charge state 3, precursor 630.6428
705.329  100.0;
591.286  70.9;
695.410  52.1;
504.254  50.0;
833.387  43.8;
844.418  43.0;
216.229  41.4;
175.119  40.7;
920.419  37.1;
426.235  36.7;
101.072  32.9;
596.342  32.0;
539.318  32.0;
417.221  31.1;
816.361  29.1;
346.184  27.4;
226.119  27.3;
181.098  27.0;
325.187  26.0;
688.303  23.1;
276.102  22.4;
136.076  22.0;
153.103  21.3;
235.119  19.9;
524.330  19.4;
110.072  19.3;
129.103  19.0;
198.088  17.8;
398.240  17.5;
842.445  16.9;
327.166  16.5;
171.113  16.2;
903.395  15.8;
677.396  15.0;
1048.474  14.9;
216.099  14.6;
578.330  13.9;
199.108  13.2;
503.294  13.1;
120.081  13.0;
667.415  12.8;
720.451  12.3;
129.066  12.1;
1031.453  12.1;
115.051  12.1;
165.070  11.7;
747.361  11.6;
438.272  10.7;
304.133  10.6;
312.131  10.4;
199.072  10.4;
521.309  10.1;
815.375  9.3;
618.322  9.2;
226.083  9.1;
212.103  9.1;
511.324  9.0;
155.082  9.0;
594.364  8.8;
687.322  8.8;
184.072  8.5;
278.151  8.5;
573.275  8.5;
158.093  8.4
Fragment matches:
175.119: y1 +R
346.184: y3 +GN
417.221: y4 +A
504.254: y5 +S
591.286: y6 +S
705.329: y7 +N
833.387: y8 +Q
920.419: y9 +S
1048.474: y10 +Q
199.108: b2 +TP
327.166: b3 +Q
426.235: b4 +V
539.318: b5 +I
596.342: b6 +G
695.410: b7 +V
842.445: b8 +M[Oxidation]
158.093: y1-NH3
573.275: y6-H2O
687.322: y7-H2O
688.303: y7-NH3
815.375: y8-H2O
816.361: y8-NH3
903.395: y9-NH3
1031.453: y10-NH3
181.098: b2-H2O
521.309: b5-H2O
578.330: b6-H2O
677.396: b7-H2O
171.113: a2
398.240: a4
511.324: a5
667.415: a7
129.066: int(AG)
198.088: int(QS-H2O)
216.099: int(QS)
226.119: int(PQ)
276.102: int(M[Oxidation]Q)
304.133: int(GVM[Oxidation])
325.187: int(PQV)
438.272: int(PQVI)
594.364: int(PQVIGV)
101.072: imm Q
Candidate: TPQVIGVM[Oxidation]QSQNSSAGNR
Certainty: 99%
Other candidates: none found
Modified residues: oxidation on M8; Elemental formula: C75H128N26O29S; Intensity explained: 75%; Cleavages seen: 15 of 17; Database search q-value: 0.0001; Protein: Cleavage and polyadenylation specificity factor subunit 4 (CPSF4, O95639)

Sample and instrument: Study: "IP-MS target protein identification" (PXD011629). Antibody cross-linked to CNBr-activated Sepharose 4B, pull-down from membrane or nuclear extracts; target band excised from Coomassie-stained SDS-PAGE, in-gel digested; LC-MS/MS on Q Exactive or LTQ Orbitrap Velos. Recorded for this sample: material: SDS-PAGE gel band of immunoprecipitate; treatment: immunoprecipitation with monoclonal antibody; extract: antibody pull-down, in-gel digest. For digestion, trypsin was used. The technique used to fragment the peptides was HCD.